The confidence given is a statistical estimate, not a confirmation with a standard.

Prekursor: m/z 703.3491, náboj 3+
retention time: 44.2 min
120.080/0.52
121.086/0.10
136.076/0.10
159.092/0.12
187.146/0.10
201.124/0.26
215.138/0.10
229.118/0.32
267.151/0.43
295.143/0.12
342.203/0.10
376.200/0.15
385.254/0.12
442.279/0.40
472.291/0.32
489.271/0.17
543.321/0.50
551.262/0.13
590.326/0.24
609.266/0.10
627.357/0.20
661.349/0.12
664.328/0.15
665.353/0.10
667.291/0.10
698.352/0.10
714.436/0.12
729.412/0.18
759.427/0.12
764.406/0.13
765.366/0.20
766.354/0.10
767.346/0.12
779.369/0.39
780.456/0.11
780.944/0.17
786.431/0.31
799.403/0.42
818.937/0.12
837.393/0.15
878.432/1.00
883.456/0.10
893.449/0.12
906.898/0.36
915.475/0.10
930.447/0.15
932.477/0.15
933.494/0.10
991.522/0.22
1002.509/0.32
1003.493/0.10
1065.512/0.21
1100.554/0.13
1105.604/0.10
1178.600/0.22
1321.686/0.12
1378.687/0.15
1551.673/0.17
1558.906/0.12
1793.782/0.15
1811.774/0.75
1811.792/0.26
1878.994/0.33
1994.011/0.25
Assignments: 442.28 -> y4 | 627.36 -> y6 +GQ | 799.40 -> y8 +GD | 930.45 -> y9 +M | 1100.55 -> y11 +GL | 229.12 -> b2 +DL | 342.20 -> b3 +I | 698.35 -> b7 | 1065.51 -> b10 +YFG | 1178.60 -> b11 +L | 201.12 -> a2 | 667.29 -> internal-PAMYFG | 120.08 -> immonium F | 136.08 -> immonium Y
Match: DLIGPAMYFGLMGDGQPIGR, probability 90%
Modifications: none | Molecular formula: C94H146N24O27S2 | Calculated mass: 2107.0231 Da | Observed mass: 2107.025 Da | Order not shown by the fragments: D1-L2, G4-M7, Y8-F9, G13-D14, G15-Q16, P17-R20

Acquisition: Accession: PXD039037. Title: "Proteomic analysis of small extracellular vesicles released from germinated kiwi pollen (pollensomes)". Species sampled: Actinidia chinensis. EVs pelleted by ultracentrifugation (100000 g) from germination medium, lysed in RIPA, S-trap trypsin digestion, RP-HPLC (C18 microflow) on TripleTOF 6600+, data-dependent acquisition (Top 30). Recorded for this sample: material: extracellular vesicles from pollen; treatment: germinated pollen; medium: germination medium (10% sucrose, boric acid, calcium nitrate). The enzyme used for digestion was trypsin. Data were collected on TripleTOF 6600.